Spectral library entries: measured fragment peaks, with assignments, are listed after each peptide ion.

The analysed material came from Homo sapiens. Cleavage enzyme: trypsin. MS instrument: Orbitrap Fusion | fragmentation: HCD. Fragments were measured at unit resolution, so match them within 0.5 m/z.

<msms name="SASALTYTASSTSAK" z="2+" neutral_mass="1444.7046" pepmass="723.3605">
<m_z>129.2 130.1 131.1 147.1 159.1 175.1 201.2 227.2 228.2 244.2 246.1 299.2 302.2 317.2 355.2 373.3 385.2 397.3 402.3 412.2 430.2 474.3 491.6 496.4 513.4 556.5 576.2 580.3 584.5 595.3 601.7 650.5 659.2 660.2 665.5 686.6 705.5 714.3 715.0 752.4 820.5 839.5 846.4 871.8 885.4 897.5 915.5 916.5 942.5 943.6 969.8 999.6 1013.7 1016.6 1017.6 1018.5 1056.6 1089.5 1111.7 1129.7 1130.7 1169.6 1200.7 1201.6</m_z>
<abundance>2860 974 1131 1150 2107 930 1178 1185 2188 1167 1487 3802 901 2194 823 1559 725 1161 817 1002 920 768 949 910 1395 1239 1086 2335 1109 1308 2171 2173 9999 3249 6400 3632 2755 5220 5406 4729 834 1007 806 873 947 1053 5410 2051 986 1110 1104 1131 533 8165 2894 597 534 532 588 2759 1757 565 710 737</abundance>
<assignment>"y1-H2O" "" "a2" "y1" "b2" "" "y2-NH3" "" "b3-H2O" "" "b3" "b4-H2O" "" "b4" "" "" "" "" "a5" "b5-H2O" "b5" "" "" "" "b6-H2O" "" "" "y6" "" "" "" "" "" "" "" "" "" "precursor-H2O^2" "" "y8" "" "" "" "" "" "y9-H2O" "y9" "y9+i" "" "" "" "" "" "y10" "y10+i" "" "" "" "y11-H2O" "y11" "y11+i" "" "y12" ""</assignment>
</msms>
Confidence: 99%

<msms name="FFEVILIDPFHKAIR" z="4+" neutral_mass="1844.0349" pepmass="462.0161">
<m_z>120.2 136.1 175.1 192.1 198.1 199.2 201.2 217.2 229.1 267.2 277.1 295.2 312.9 342.2 359.2 376.2 386.3 386.9 424.2 435.0 435.9 487.4 492.5 523.3 524.2 537.3 549.1 549.9 591.4 605.6 608.4 624.4 625.4 636.4 658.4 749.4 771.5 772.5 781.5 805.4 868.6 869.6 870.6 892.5 893.4 983.6 984.6</m_z>
<abundance>890 1615 854 489 370 957 587 710 633 1918 640 2015 2335 529 1262 743 729 554 3115 9999 1046 1857 3335 1693 708 286 2048 300 227 1550 321 2571 918 606 334 137 959 490 118 167 2032 959 285 346 276 701 388</abundance>
<assignment>"" "" "y1" "" "" "" "" "" "" "a2" "b2-H2O" "b2" "y5^2" "y3-NH3" "y3" "" "y6^2" "" "b3" "y7^2" "" "y4" "y8^2" "b4" "b4+i" "" "y9^2" "" "" "y10^2" "a5" "y5" "y5+i" "b5" "" "b6" "y6" "y6+i" "" "" "y7" "y7+i" "" "" "" "y8" "y8+i"</assignment>
</msms>
Confidence: 99%

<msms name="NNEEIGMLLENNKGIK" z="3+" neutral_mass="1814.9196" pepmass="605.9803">
<m_z>120.2 129.1 130.1 136.1 147.1 175.2 212.2 217.2 229.2 234.2 235.2 262.1 302.2 324.2 341.1 358.3 366.2 373.1 411.2 453.1 454.2 458.5 481.5 494.3 502.4 511.4 515.1 529.3 580.4 589.5 609.1 665.6 673.5 729.7 741.5 764.7 770.5 778.7 779.7 802.5 803.6 820.5 852.3 864.5 871.5 900.6 915.6 916.6 917.6 961.6 999.6 1000.6 1027.6 1028.6 1029.7 1056.6 1057.6 1136.7 1142.7 1159.7 1216.8 1217.8 1218.7 1295.7</m_z>
<abundance>2590 5244 3577 5003 2631 2094 2841 3282 2639 9825 2356 2145 2074 1558 1940 1378 2289 1336 2072 2010 2069 2464 3199 1985 3459 4445 4497 2746 4500 3905 9999 6366 4290 2962 3512 5099 3301 4566 3258 5976 3157 2004 1529 1768 1618 838 5774 3183 1332 1001 3943 2215 4259 6100 2478 4023 2731 537 539 693 2218 1835 674 515</abundance>
<assignment>"" "y1-H2O" "" "" "y1" "" "b2-NH3" "" "b2" "" "" "" "" "" "b3-NH3" "b3" "" "" "" "" "" "y8^2" "" "" "" "" "y9^2" "" "y10^2" "" "y11^2" "y12^2" "y6" "" "b13-H2O^2" "" "" "b14^2" "" "y7" "y7+i" "" "" "" "" "" "y8" "y8+i" "" "" "" "" "" "y9" "y9+i" "" "" "" "y10-NH3" "y10" "y11" "y11+i" "" ""</assignment>
</msms>
Confidence: 99%

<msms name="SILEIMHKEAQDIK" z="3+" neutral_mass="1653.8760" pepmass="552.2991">
<m_z>129.1 130.2 147.1 159.1 173.1 174.1 201.1 215.1 242.2 243.1 244.2 260.2 314.1 315.3 356.1 357.2 375.2 376.1 423.5 440.2 477.1 478.0 484.7 485.5 542.0 598.6 607.0 641.1 655.1 662.6 671.6 672.6 703.4 709.2 710.2 728.2 729.0 752.5 806.4 822.5 831.5 832.5 840.5 856.7 912.8 952.6 953.5 954.5 968.6 969.7 1065.5 1066.6 1081.5 1082.6 1083.6 1099.6 1100.6 1195.7 1196.7 1197.6 1198.6 1212.8 1308.7 1309.7</m_z>
<abundance>2010 941 1273 466 9999 1089 2197 942 591 1766 1289 2462 347 235 749 424 549 218 429 570 423 438 729 1709 951 1865 2451 953 879 828 2644 942 898 748 945 9555 2597 716 441 416 1388 715 430 392 336 476 611 272 1188 1144 271 170 244 530 242 724 404 1022 818 281 178 276 328 207</abundance>
<assignment>"y1-H2O" "" "y1" "" "a2" "" "b2" "" "y2-H2O" "y2-NH3 or y4-H2O^2" "" "y2" "b3" "" "" "" "y3" "" "" "" "b8^2" "" "y8^2" "" "" "" "y10^2" "b11^2" "" "y11-H2O^2" "y11^2" "" "y6" "" "" "y12^2" "" "" "b7-H2O" "" "y7" "y7+i" "" "" "" "b8" "" "" "y8" "" "" "" "b9" "y9-NH3" "y9-NH3+i" "y9" "y9+i" "" "" "" "" "" "" ""</assignment>
</msms>
Confidence: 99%

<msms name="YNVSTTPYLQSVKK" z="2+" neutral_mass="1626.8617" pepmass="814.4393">
<m_z>129.1 130.0 136.1 147.1 175.2 186.1 233.1 234.1 250.2 261.2 278.1 279.1 313.3 332.1 371.3 374.3 377.2 378.3 433.3 437.7 447.2 461.3 464.3 481.7 502.3 532.4 547.5 571.4 573.4 589.4 626.5 631.3 648.3 654.2 670.5 676.1 751.4 752.4 786.4 787.5 796.5 797.3 805.5 806.1 907.8 917.7 918.6 944.6 962.6 963.6 1018.7 1019.7 1046.6 1047.5 1063.7 1064.6 1164.7 1165.7 1198.7 1233.8 1251.8 1252.7 1350.9 1351.8</m_z>
<abundance>1760 438 3175 777 644 716 1143 790 661 1368 9999 1023 384 561 395 682 1923 452 483 509 624 807 732 847 1060 529 481 646 558 1300 1349 851 664 721 653 1295 2965 917 1167 971 1255 1097 1266 1642 578 756 696 757 8593 3422 785 952 1140 851 3353 1572 3548 1509 467 396 6749 3041 2244 1240</abundance>
<assignment>"y1-H2O" "" "" "y1" "" "" "" "" "a2" "b2-NH3" "b2" "" "" "" "" "y3" "b3" "b3+i" "y7^2" "" "b4-NH3" "y4" "b4" "" "" "y9^2" "" "y5-H2O" "" "y5" "y11^2" "" "b6-H2O" "" "" "y12^2" "" "" "" "" "" "" "precursor-H2O^2" "" "" "" "" "y8-H2O" "y8" "y8+i" "" "" "y9-NH3" "y9-NH3+i" "y9" "y9+i" "y10" "y10+i" "" "y11-H2O" "y11" "y11+i" "y12" "y12+i"</assignment>
</msms>
Confidence: 99%